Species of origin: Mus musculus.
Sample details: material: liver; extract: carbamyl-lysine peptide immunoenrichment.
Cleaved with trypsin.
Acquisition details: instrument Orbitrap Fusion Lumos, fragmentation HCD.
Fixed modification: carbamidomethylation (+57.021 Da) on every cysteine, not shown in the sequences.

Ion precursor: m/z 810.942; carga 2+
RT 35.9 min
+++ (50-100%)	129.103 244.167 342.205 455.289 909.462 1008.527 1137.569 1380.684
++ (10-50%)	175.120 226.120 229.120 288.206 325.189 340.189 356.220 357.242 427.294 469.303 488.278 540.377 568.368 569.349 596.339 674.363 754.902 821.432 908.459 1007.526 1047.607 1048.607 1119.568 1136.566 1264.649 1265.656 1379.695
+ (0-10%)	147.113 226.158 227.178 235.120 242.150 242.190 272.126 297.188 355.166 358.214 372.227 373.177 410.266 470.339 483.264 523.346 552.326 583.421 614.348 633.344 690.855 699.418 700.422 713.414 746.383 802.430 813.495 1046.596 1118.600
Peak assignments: y7 = 908.459; y8 = 1007.526; y9 = 1136.566; y2 = 288.206; y11 = 1379.695; y1 = 175.120; y4 = 488.278; y6 = 821.432; y5 = 674.363; y10 = 1264.649; y9-17 = 1119.568; b5-18 = 596.339; b3-17 = 340.189; precursor-17^2+ = 802.430; b2 = 242.190; b5 = 614.348; b6 = 713.414
Assignment: LKDKEVSFWAELR, secure
Molecular formula: C75H117N19O21; Theoretical neutral mass: 1619.8671 Da; Bonds covered: 10 of 12; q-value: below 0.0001; Protein match: Carboxylesterase 1D (Ces1d, Q8VCT4); Location: 537-549; Organism: Mus musculus; Residues the ladder does not order: L1-K2, A10-E11